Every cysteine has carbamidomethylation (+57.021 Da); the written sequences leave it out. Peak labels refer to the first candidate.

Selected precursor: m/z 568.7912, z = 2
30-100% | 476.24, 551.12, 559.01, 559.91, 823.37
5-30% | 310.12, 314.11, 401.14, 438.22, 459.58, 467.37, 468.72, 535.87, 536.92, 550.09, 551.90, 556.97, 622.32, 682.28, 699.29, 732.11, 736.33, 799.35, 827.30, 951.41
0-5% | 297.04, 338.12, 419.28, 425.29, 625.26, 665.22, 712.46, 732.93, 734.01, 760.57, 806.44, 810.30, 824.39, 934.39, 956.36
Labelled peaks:
b3-NH3	297.04
y2	310.12
b3	314.11
b4	401.14
y3	438.22
y8-H2O++	467.37
y8++	476.24
y4	551.12
precursor-H2O++	559.91
y5	622.32
b7-NH3	682.28
b7	699.29
y6	736.33
a8	799.35
y7-NH3	806.44
b8-NH3	810.30
y7	823.37
y7 M+1	824.39
b8	827.30
y8-NH3	934.39
y8	951.41
b9	956.36
Sequence: NAQSNALQER[+6.0201]
Assignment confidence: 99%
PTMs: a heavy SILAC label on R10 | Chemical formula: C38[13C]6H75N17O18 | Precursor error: +0.1 ppm | Explained intensity: 64% | Cleavages seen: 8 of 9 | Protein: Cation-independent mannose-6-phosphate receptor (IGF2R, P11717) | Organism: Homo sapiens | Neutral mass: 1135.568 Da | Stretches of unproven order: N1-A2

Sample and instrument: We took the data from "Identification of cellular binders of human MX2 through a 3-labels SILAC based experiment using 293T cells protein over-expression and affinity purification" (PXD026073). In terms of species, the sample is from Homo sapiens. Recorded for this sample: strain: 293T; material: cell lysate; extract: streptavidin affinity purification. The proteins were cleaved with trypsin. For these measurements the instrument was LTQ Orbitrap Velos. Expect fragment mass errors of up to 0.5 m/z.